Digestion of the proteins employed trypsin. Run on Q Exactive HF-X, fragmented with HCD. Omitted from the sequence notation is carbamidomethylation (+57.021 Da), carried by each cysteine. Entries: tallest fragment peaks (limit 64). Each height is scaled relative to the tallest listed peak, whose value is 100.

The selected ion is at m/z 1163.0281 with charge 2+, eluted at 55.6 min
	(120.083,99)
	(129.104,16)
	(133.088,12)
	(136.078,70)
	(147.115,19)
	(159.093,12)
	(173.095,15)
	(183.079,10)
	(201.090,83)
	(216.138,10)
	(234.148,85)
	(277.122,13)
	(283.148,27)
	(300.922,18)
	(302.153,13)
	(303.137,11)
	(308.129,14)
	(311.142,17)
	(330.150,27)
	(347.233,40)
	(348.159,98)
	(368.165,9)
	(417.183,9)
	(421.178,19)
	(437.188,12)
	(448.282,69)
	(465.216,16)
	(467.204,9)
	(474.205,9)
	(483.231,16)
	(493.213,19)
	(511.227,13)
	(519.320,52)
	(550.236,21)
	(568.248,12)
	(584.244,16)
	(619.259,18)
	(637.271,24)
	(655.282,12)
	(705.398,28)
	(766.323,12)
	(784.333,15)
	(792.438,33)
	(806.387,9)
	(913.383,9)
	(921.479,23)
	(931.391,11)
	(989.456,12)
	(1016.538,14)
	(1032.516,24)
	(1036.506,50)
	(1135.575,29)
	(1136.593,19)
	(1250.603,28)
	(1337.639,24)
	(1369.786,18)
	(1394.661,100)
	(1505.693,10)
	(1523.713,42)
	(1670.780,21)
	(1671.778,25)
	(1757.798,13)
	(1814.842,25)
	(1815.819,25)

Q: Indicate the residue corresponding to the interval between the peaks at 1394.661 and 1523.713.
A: The gap amounts to 129.052; the matching residue is glutamate (E) at residue mass 129.043.

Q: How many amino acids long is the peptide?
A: 21 amino acid residues.

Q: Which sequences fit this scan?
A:
* EAFYGSFEGSDVDESWATISK (99%)

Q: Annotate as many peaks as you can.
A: {"immonium F": 120.083, "y(1)-H2O": 129.104, "immonium Y": 136.078, "y(1)": 147.115, "immonium W": 159.093, "a(2)": 173.095, "b(2)-H2O": 183.079, "b(2)": 201.090, "y(2)-H2O": 216.138, "y(2)": 234.148, "FE internal": 277.122, "FY-CO internal": 283.148, "YGS internal": 308.129, "FY internal": 311.142, "b(3)-H2O": 330.150, "y(3)": 347.233, "b(3)": 348.159, "FYG internal": 368.165, "GSFE internal": 421.178, "y(4)": 448.282, "ESWA internal": 474.205, "a(4)": 483.231, "b(4)-H2O": 493.213, "b(4)": 511.227, "y(5)": 519.320, "b(5)-H2O": 550.236, "b(5)": 568.248, "b(6)-H2O": 637.271, "b(6)": 655.282, "y(6)": 705.398, "b(7)-H2O": 784.333, "y(7)": 792.438, "b(8)-H2O": 913.383, "y(8)": 921.479, "b(8)": 931.391, "y(18)^2+": 989.456, "y(9)": 1036.506, "y(10)": 1135.575, "y(11)": 1250.603, "y(12)": 1337.639, "y(13)": 1394.661, "y(14)-H2O": 1505.693, "y(14)": 1523.713, "y(15)": 1670.780, "y(15) 13C": 1671.778, "y(16)": 1757.798, "y(17)": 1814.842}

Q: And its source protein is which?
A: Histidine phosphatase family protein (RAK27_00685, A0AAW9JUK8, Carnobacterium maltaromaticum), residues 89 to 109.

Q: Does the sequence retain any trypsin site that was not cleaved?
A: Missed cleavages: none.